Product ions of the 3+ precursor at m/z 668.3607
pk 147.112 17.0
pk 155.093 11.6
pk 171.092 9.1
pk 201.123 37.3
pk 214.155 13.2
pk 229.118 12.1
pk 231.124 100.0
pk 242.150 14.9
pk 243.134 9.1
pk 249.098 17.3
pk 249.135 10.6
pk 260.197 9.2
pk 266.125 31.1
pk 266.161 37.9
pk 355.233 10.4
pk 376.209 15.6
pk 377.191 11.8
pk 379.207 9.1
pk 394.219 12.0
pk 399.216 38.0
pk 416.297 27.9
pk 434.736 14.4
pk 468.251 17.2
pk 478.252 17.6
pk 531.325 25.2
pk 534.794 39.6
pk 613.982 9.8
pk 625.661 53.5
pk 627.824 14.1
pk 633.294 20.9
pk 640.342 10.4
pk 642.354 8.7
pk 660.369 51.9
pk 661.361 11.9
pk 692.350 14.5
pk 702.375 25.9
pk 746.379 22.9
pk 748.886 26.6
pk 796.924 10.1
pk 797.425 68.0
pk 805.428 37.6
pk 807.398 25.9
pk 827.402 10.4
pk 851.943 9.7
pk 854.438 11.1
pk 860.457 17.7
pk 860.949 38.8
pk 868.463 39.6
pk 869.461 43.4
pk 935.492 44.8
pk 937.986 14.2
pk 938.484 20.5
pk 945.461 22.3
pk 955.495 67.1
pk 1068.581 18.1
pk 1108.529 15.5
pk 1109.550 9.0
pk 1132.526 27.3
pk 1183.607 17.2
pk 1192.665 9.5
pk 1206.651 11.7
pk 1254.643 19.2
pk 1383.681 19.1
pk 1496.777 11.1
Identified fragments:
* 147.112 = y1
* 260.197 = y2
* 416.297 = y3
* 531.325 = y4
* 660.369 = y5
* 797.425 = y6
* 399.216 = y6++
* 868.463 = y7
* 434.736 = y7++
* 955.495 = y8
* 478.252 = y8++
* 1068.581 = y9
* 534.794 = y9++
* 1183.607 = y10
* 1254.643 = y11
* 627.824 = y11++
* 1383.681 = y12
* 692.350 = y12++
* 1496.777 = y13
* 748.886 = y13++
* 805.428 = y14++
* 869.461 = y15++
* 937.986 = y16++
* 625.661 = y16+++
* 266.161 = b2
* 394.219 = b3
* 935.492 = b8
* 468.251 = b8++
* 1206.651 = b11
* 642.354 = y5-H2O
* 796.924 = y14-NH3++
* 860.457 = y15-H2O++
* 860.949 = y15-NH3++
* 249.135 = b2-NH3
* 376.209 = b3-H2O
* 377.191 = b3-NH3
* 201.123 = internal-IS
* 214.155 = internal-QL-CO
* 229.118 = internal-DI
* 242.150 = internal-QL
* 243.134 = internal-LE
* 266.125 = internal-HQ
* 355.233 = internal-QLL
* 379.207 = internal-HQL
* 938.484 = y16++ M+1
Interpretation: KHQLLEADISAHEDRLK [firm, 99%]
Theoretical neutral mass: 2002.0596 Da; Mass error: +0.3 ppm; Share of listed intensity explained: 74%; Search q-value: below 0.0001; Protein: Spectrin alpha chain, non-erythrocytic 1 (Sptan1, P16546); Position in protein: 1699-1715; Taxon: Mus musculus; Measured neutral mass: 2002.060 Da; Residues whose order the peaks leave open: none

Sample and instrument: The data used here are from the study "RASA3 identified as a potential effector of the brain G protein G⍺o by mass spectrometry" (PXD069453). Species sampled: Mus musculus. Sample details: material: whole brain lysate immunoprecipitate; treatment: anti-Gαo IP, GTPγS; dose: 100 µM nucleotide; extract: gel plug in-gel tryptic digest. Digestion enzyme: trypsin. Acquired on Q Exactive Plus.